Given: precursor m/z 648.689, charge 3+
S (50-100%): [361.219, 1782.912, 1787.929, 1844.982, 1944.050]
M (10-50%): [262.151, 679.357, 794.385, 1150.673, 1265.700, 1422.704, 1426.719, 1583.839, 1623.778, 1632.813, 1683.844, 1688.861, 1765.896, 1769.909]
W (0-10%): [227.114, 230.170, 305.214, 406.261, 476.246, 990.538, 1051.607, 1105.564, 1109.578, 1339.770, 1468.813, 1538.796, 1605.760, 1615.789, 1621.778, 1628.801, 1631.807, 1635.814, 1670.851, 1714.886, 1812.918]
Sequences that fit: {"(tmtpro)-TTGDDIK(tmtpro)EDSRV": "99%"}
Modifications: a TMTpro tag on the N-terminus and a TMTpro tag on K7
Chemical formula: C69[13C]14H140N18[15N]4O30
Intensity explained: 42%
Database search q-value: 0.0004
Taxon: Python bivittatus
Observed mass: 1943.045 Da
Residues the ladder does not order: T2-D4, I6-K7, S10-V12
Annotated peaks: cleaved tag 305.21, y3 361.22, b1 406.26, y4 476.25, b4 679.36, b5 794.39, y7 1150.67, y8 1265.70, b7 1339.77, b8 1468.81, y11 1538.80, b9 1583.84, prec 1944.05

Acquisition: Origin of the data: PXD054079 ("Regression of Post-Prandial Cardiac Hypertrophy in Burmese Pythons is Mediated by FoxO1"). The sample originates from Python bivittatus. Sample details: material: heart ventricle tissue; mixed: pooled feeding timepoints (TMT multiplex). The sample was digested using trypsin. Measured on Q Exactive HF-X. Fragment peaks have been charge-reduced to 1+ wherever their charge could be determined.